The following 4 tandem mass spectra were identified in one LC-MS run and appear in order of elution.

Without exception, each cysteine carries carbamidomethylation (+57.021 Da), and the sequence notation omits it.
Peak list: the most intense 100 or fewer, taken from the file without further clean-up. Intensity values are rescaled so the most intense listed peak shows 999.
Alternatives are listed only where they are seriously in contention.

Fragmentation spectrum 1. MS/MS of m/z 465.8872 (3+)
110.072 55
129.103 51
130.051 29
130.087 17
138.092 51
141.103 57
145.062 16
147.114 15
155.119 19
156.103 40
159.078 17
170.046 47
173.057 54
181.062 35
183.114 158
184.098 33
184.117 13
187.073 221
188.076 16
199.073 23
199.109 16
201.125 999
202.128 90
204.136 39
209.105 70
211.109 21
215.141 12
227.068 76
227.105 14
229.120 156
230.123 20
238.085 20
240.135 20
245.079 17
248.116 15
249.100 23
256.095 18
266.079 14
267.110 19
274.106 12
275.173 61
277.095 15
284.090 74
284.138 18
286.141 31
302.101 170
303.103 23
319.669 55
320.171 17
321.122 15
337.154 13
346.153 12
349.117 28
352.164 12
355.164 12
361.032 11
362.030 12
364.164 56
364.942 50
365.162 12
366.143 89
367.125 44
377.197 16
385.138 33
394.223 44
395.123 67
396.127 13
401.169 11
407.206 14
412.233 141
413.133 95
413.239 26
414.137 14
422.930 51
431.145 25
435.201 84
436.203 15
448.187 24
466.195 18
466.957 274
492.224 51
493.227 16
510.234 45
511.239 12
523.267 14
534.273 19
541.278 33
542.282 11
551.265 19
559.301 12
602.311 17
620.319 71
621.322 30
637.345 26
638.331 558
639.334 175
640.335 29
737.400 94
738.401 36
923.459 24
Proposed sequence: DLEDGEVPQ(deam)HAGK
Assignment confidence: 99%
Mass error: +6.0 ppm
Source protein: Bromodomain-containing protein 3 (BRD3, Q15059)
Order not fixed by the main ion series: D1-L2, E3-D4, G5-E6
Labelled peaks: {"110.072": "immonium H", "129.103": "y1-18", "130.087": "y1-17", "138.092": "y3^2", "145.062": "int DG-28", "147.114": "y1", "159.078": "int GE-28", "173.057": "int DG", "187.073": "int GE", "188.076": "int GE+i", "199.109": "int PQ(deam)-28", "201.125": "a2", "202.128": "a2+i", "204.136": "y2", "209.105": "int HA", "211.109": "b2-18", "227.068": "int ED-18", "227.105": "int PQ(deam)", "229.120": "b2", "230.123": "b2+i", "245.079": "int ED", "267.110": "int Q(deam)H", "275.173": "y3", "284.090": "int EDG-18", "286.141": "int GEV", "302.101": "int EDG", "303.103": "int EDG+i", "319.669": "y6^2", "320.171": "y6^2+i", "364.164": "int PQ(deam)H", "394.223": "y4-18", "401.169": "int DGEV", "412.233": "y4", "413.239": "y4+i", "431.145": "int EDGE", "435.201": "int PQ(deam)HA", "436.203": "int PQ(deam)HA+i", "492.224": "int PQ(deam)HAG", "493.227": "int PQ(deam)HAG+i", "541.278": "y5", "542.282": "y5+i", "638.331": "y6", "639.334": "y6+i", "640.335": "y6+2i", "737.400": "y7", "738.401": "y7+i", "923.459": "y9"}

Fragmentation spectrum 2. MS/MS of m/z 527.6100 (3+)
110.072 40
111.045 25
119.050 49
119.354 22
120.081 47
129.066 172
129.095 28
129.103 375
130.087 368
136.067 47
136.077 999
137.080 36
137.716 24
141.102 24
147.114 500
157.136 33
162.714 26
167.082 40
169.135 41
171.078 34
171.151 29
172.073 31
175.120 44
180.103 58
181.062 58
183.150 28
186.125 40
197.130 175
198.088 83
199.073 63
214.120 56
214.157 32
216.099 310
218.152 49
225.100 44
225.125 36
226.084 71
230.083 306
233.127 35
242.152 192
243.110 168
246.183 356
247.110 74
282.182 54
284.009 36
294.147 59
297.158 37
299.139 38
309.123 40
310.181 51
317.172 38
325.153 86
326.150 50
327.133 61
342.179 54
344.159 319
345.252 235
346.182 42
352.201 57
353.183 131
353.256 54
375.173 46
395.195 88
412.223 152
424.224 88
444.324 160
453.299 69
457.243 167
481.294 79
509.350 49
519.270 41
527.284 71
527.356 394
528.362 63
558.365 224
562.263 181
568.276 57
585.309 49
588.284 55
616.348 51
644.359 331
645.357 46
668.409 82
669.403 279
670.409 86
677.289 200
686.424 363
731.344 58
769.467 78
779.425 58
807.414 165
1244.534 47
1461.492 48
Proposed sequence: TNQLQYM(ox)QNVVVK
Assignment confidence: 99%
Mass error: +3.4 ppm
Source protein: Bromodomain-containing protein 3 (BRD3, Q15059)
Order not fixed by the main ion series: T1-N2, Y6-M7
Labelled peaks: {"129.103": "y1-18", "130.087": "y1-17", "136.077": "immonium Y", "137.080": "immonium Y+i", "147.114": "y1", "186.125": "int NV-28", "198.088": "b2-18", "199.073": "b2-17", "214.120": "int NV", "214.157": "int QL-28", "216.099": "b2", "242.152": "int QL", "243.110": "int NQ", "246.183": "y2", "326.150": "b3-18", "327.133": "b3-17", "342.179": "int QNV", "344.159": "b3", "345.252": "y3", "444.324": "y4", "457.243": "b4", "558.365": "y5", "568.276": "b5-17", "585.309": "b5", "669.403": "y6-17", "670.409": "y6-17+i", "686.424": "y6", "731.344": "b6-17", "769.467": "y7-64"}

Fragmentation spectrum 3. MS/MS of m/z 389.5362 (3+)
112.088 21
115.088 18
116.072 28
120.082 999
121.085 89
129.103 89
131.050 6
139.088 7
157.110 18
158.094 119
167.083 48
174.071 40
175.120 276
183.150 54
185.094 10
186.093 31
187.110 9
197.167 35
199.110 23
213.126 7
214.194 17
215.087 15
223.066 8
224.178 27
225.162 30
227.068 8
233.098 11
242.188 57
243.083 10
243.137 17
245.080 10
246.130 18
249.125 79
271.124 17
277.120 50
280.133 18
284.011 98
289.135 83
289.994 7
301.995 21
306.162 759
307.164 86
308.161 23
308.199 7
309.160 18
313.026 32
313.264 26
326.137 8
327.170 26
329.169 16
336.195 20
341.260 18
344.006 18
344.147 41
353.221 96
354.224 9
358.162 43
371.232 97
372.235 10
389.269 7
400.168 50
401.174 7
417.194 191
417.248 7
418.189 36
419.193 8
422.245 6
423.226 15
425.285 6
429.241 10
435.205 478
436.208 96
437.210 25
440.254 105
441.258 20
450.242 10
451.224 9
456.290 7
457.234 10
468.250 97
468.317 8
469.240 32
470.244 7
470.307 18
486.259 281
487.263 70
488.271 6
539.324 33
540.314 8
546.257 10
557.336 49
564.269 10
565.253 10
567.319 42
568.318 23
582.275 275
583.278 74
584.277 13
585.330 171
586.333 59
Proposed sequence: KLQ(deam)DVFEMR
Assignment confidence: 99%
Mass error: +5.7 ppm
Order not fixed by the main ion series: K1-L2
Labelled peaks: {"112.088": "immonium R-17", "120.082": "immonium F", "121.085": "immonium F+i", "157.110": "y1-18", "158.094": "y1-17", "175.120": "y1", "214.194": "a2", "224.178": "b2-18", "225.162": "b2-17", "242.188": "b2", "243.137": "int LQ(deam)", "245.080": "int Q(deam)D", "249.125": "int FE-28", "277.120": "int FE", "289.135": "y2-17", "306.162": "y2", "307.164": "y2+i", "344.147": "int Q(deam)DV", "353.221": "b3-18", "354.224": "b3-18+i", "358.162": "int LQ(deam)D", "371.232": "b3", "372.235": "b3+i", "417.194": "y3-18", "435.205": "y3", "436.208": "y3+i", "437.210": "y3+2i", "457.234": "int LQ(deam)DV", "468.250": "b4-18", "486.259": "b4", "487.263": "b4+i", "557.336": "a5", "564.269": "y4-18", "565.253": "y4-17", "567.319": "b5-18", "568.318": "b5-18+i", "582.275": "y4", "583.278": "y4+i", "584.277": "y4+2i", "585.330": "b5", "586.333": "b5+i"}

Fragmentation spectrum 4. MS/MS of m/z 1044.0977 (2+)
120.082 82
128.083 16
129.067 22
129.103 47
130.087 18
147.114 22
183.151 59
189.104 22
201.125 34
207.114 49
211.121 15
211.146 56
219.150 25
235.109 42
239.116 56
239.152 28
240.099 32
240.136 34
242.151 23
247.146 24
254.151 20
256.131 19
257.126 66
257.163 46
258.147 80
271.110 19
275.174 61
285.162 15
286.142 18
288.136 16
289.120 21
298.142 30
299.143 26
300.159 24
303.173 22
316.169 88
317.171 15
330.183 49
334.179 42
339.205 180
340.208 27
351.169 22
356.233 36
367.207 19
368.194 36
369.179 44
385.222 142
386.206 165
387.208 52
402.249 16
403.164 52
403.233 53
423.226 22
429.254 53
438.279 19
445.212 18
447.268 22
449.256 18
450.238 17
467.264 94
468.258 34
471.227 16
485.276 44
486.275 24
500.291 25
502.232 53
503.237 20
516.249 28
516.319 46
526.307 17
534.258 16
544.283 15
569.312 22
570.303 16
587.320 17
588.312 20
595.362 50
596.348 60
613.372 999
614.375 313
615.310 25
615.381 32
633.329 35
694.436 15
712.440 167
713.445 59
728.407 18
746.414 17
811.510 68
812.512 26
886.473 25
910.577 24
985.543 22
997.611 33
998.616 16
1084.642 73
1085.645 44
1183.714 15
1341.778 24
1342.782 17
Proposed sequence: ADLSFVLGTVSSVVVPLQQK
Assignment confidence: 99%
Mass error: +6.4 ppm
Source protein: Tectonic-1 (TCTN1, Q2MV58)
Order not fixed by the main ion series: A1-L3, S4-F5, G8-T9
Labelled peaks: {"120.082": "immonium F", "129.103": "y1-18", "130.087": "y1-17", "147.114": "y1", "183.151": "int PL-28", "201.125": "int LS", "207.114": "int SF-28", "211.146": "int PL", "219.150": "int FV-28", "235.109": "int SF", "242.151": "int LQ", "247.146": "int FV", "257.126": "int QQ", "257.163": "y2-18", "258.147": "y2-17", "275.174": "y2", "300.159": "b3", "316.169": "int SFV-18", "317.171": "int SFV-18+i", "334.179": "int SFV", "339.205": "int PLQ", "340.208": "int PLQ+i", "369.179": "b4-18", "385.222": "y3-18", "386.206": "y3-17", "387.208": "y3-17+i", "403.233": "y3", "467.264": "int PLQQ", "516.249": "b5-18", "516.319": "y4", "534.258": "b5", "596.348": "y5-17", "613.372": "y5", "614.375": "y5+i", "615.381": "y5+2i", "633.329": "b6", "712.440": "y6", "713.445": "y6+i", "728.407": "b7-18", "746.414": "b7", "811.510": "y7", "812.512": "y7+i", "886.473": "b9-18", "910.577": "y8", "985.543": "b10-18", "997.611": "y9", "998.616": "y9+i", "1084.642": "y10", "1085.645": "y10+i", "1183.714": "y11", "1341.778": "y13", "1342.782": "y13+i"}

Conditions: Derived from Homo sapiens. Proteins were subjected to digestion with trypsin. Tandem mass spectra were obtained by HCD.